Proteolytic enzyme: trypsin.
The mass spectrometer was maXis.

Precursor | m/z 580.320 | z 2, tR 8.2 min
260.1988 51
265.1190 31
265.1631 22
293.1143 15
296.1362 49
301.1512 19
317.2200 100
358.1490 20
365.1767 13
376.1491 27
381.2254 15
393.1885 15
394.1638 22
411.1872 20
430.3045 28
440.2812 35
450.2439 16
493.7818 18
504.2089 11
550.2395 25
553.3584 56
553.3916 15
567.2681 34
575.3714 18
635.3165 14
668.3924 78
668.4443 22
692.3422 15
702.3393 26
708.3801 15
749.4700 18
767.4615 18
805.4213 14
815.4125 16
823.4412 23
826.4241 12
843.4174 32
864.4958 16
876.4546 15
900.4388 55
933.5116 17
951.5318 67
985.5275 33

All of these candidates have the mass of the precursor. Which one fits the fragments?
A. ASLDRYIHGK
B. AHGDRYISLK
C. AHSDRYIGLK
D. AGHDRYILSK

Answer C: AHSDRYIGLK. In terms of matched b and y ions, the counts are 0 for A, 3 for B, 10 for C and 0 for D.

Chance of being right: 99%
Fragment ions: 317.2200 [y_3], 951.5318 [y_8], 900.4388 [b_8], 260.1988 [y_2], 296.1362 [b_3], 567.2681 [b_5], 843.4174 [b_7], 430.3045 [y_4], 550.2395 [b_5-NH3], 749.4700 [y_6], 933.5116 [y_8-H2O], 864.4958 [y_7]